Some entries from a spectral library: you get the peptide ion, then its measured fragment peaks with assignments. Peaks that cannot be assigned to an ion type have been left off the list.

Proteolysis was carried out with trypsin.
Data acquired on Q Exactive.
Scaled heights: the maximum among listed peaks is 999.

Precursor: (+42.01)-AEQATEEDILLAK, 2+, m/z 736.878
<pre>
> (129.102,999) [y1-H2O]
> (130.086,300) [y1-NH3]
> (147.113,533) [y1]
> (200.138,201) [y2-H2O]
> (201.124,281) [y2-NH3]
> (218.150,757) [y2]
> (243.098,979) [b2]
> (331.234,630) [y3]
> (342.202,404) [internal DIL]
> (358.162,218) [internal EDI]
> (371.156,669) [b3]
> (442.194,522) [b4]
> (444.319,567) [y4]
> (455.286,197) [internal DILL]
> (475.167,274) [internal TEED]
> (557.404,205) [y5]
> (672.432,177) [y6]
> (801.473,246) [y7]
> (930.517,185) [y8]
> (1031.563,290) [y9]
</pre>
Confidence: near certain